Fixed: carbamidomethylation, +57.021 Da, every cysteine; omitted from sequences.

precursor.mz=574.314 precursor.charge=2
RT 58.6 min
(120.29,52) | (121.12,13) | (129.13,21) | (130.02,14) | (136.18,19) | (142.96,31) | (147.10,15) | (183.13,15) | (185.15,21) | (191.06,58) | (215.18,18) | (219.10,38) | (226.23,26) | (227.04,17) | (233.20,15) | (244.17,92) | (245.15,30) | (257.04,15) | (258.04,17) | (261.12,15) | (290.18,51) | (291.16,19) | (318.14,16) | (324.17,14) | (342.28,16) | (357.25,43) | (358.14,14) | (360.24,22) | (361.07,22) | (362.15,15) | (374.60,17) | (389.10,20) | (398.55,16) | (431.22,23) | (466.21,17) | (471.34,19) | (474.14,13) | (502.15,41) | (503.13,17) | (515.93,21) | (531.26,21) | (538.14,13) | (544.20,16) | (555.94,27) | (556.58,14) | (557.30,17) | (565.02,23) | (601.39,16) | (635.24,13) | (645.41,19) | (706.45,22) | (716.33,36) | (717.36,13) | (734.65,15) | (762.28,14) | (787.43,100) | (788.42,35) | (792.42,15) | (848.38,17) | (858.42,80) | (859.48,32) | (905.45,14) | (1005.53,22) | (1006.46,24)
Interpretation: AAFAADMILPK [secure]
PTMs: none
Elemental formula: C53H86N12O14S
Theoretical neutral mass: 1146.6107 Da
Source protein: Cathepsin B (CTSB, A1E295)
Precursor neutral mass: 1146.613 Da
Peak labels:
m/z 129.13: y1-H2O
m/z 142.96: b2
m/z 147.10: y1
m/z 226.23: y2-H2O
m/z 244.17: y2
m/z 290.18: b3
m/z 357.25: y3
m/z 358.14: y3 M+1
m/z 361.07: b4
m/z 601.39: y5
m/z 716.33: y6
m/z 717.36: y6 M+1
m/z 787.43: y7
m/z 788.42: y7 M+1
m/z 858.42: y8
m/z 859.48: y8 M+1
m/z 1005.53: y9

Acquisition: Organism: Sus scrofa domesticus. Sample details: strain: Duroc; material: seminal plasma extracellular vesicles; method: nano-LC C18, Orbitrap Fusion Lumos, positive mode, data-dependent acquisition. Protease for the digest: trypsin. Frag. method: HCD. Expect fragment mass errors of up to 0.5 m/z.